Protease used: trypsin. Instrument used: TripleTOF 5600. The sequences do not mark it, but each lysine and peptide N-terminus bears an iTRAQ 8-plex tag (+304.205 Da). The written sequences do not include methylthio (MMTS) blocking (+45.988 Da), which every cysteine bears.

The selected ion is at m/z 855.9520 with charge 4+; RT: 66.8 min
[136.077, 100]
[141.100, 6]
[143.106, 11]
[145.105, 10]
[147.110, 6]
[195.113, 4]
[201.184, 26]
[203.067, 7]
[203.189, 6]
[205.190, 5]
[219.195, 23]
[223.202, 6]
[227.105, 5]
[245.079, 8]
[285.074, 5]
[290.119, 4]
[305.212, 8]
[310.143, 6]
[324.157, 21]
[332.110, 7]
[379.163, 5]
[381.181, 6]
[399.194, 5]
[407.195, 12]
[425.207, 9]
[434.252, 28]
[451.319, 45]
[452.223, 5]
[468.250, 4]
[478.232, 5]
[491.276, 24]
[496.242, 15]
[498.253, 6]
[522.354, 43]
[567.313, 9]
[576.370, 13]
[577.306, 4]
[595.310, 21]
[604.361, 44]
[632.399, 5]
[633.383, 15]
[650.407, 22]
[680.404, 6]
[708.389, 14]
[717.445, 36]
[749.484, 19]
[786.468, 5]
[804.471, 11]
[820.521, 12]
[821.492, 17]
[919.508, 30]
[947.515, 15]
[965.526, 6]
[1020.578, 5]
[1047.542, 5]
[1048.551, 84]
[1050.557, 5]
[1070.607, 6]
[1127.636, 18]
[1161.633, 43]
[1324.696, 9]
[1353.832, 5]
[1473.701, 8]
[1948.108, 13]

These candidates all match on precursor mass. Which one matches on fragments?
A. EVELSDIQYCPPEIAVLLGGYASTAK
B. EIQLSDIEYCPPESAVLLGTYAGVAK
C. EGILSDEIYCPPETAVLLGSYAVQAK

C, namely EGILSDEIYCPPETAVLLGSYAVQAK. Count of matched b and y ions: 3 for A, 5 for B and 18 for C.

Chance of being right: 0.99
Peak assignments: y1 +K at 451.319, y2 +A at 522.354, y3 +Q at 650.407, y4 +V at 749.484, y5 +A at 820.521, y7 +SY at 1070.607, y8 +G at 1127.636, y16 at 1948.108, b1 +E at 434.252, b2 +G at 491.276, b3 +I at 604.361, b4 +L at 717.445, b5 +S at 804.471, b6 +D at 919.508, b7 +E at 1048.551, b8 +I at 1161.633, b9 +Y at 1324.696, b10 +C at 1473.701, y3-H2O at 632.399, y3-NH3 at 633.383, b5-H2O at 786.468, a3 at 576.370, int(PP) at 195.113, int(SD) at 203.067, int(PE) at 227.105, int(DE) at 245.079, int(PPE) at 324.157, int(SDE) at 332.110, int(GSYA) at 379.163, int(PPETA) at 496.242, int(PETAV) at 498.253, int(PPETAV) at 595.310, imm Y at 136.077, cleaved tag at 305.212